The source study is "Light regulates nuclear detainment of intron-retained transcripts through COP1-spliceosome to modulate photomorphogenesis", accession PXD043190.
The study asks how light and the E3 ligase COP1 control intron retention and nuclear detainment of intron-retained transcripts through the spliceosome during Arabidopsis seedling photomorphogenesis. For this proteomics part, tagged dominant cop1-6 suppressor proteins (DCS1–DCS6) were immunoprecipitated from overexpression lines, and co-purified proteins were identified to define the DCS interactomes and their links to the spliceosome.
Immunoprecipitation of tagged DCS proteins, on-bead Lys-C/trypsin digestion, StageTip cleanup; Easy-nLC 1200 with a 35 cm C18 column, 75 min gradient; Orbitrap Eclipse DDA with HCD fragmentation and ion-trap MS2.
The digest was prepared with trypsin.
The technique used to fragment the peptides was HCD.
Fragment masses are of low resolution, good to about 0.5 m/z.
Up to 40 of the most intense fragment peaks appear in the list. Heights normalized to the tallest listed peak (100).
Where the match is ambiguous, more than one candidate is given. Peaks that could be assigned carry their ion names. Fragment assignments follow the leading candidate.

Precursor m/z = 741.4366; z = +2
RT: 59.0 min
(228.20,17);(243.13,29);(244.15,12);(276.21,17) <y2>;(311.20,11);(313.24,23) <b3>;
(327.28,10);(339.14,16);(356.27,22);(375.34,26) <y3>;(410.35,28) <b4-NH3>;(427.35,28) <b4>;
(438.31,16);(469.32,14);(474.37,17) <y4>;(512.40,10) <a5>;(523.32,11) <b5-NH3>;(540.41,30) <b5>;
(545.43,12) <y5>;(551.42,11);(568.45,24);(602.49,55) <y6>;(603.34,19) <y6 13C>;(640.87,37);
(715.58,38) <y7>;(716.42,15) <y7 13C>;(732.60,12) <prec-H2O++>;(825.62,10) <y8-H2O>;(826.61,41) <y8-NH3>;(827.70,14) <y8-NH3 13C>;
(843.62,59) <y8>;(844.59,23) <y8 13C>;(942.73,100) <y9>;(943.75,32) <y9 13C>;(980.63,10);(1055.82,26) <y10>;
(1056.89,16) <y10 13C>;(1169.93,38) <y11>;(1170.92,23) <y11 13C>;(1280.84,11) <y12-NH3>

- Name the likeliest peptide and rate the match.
  1. AIQNLVQLGAVVEK (firm)